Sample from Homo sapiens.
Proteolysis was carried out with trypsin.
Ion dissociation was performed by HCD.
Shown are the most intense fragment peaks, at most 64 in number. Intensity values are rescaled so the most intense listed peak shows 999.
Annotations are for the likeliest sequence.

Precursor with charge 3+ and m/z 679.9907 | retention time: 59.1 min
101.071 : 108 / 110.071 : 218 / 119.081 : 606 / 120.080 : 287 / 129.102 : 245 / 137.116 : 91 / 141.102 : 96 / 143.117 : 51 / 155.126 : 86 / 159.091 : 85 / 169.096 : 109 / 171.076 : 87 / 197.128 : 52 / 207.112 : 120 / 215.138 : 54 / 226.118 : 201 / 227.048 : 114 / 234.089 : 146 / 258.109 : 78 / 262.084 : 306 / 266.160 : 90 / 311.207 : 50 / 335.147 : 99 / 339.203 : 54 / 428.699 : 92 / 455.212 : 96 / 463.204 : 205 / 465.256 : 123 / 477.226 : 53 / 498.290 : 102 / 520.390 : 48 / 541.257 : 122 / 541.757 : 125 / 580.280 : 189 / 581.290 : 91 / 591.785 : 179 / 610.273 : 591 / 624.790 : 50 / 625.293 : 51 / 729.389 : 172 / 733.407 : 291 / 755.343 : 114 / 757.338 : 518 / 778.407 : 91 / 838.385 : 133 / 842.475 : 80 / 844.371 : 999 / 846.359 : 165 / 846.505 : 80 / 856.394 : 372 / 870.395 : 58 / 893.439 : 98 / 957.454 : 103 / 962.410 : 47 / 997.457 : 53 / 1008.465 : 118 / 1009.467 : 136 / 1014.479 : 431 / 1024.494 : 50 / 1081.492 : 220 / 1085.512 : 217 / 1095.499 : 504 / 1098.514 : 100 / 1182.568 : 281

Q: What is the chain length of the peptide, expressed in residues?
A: 17 residues in total.

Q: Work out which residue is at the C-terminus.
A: That is arginine (R).

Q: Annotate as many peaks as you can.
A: y2 = 335.147, y3 = 463.204, y4 = 610.273, y5 = 757.338, y6 = 844.371, y7 = 957.454, y8 = 1014.479, y9 = 1085.512, y10 = 1182.568, y10(2+) = 591.785, b2 = 266.160, b6 = 755.343, b7 = 856.394, b7(2+) = 428.699, b8(2+) = 477.226, b10 = 1081.492, b10(2+) = 541.257, y8-NH3 = 997.457, b7-H2O = 838.385, int PA-CO = 141.102, int PA = 169.096, int PAG = 226.118, int QE = 258.109, int PAGL = 339.203, imm Q = 101.071, imm H = 110.071, imm F = 120.080, b10(2+) M+1 = 541.757

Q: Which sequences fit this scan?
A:
#1 KHQETMTPAGLSFFQC[+57.0215]R, very strong, 99%

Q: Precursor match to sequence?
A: The computed m/z is 679.9926; the error is therefore -2.8 ppm.

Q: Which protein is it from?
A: Large ribosomal subunit protein mL38 (MRPL38, Q96DV4), residues 306 to 322.